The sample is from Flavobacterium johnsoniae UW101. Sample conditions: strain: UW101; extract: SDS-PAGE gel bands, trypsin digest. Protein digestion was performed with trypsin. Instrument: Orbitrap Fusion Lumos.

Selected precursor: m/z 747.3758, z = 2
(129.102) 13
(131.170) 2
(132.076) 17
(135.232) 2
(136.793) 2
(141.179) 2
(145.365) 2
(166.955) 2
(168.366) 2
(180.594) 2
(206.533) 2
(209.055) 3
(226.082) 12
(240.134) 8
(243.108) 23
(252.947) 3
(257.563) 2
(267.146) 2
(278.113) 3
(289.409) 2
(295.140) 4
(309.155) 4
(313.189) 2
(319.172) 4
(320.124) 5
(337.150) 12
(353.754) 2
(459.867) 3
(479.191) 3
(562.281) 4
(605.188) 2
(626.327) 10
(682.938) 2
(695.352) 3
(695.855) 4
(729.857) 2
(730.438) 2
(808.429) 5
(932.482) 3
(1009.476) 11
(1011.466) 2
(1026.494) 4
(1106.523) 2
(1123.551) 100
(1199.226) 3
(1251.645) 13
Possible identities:
#1 NQKPW[Dioxidation]YVNIGSR, 0.40
Annotation:
ion	m/z
b2-NH3	226.082
b2	243.108
y3	319.172
internal PW[Dioxidation]Y	479.191
y9^2	562.281
y10^2	626.327
y7	808.429
y8-NH3	1009.476
y8	1026.494
y9-NH3	1106.523
y9	1123.551
y10	1251.645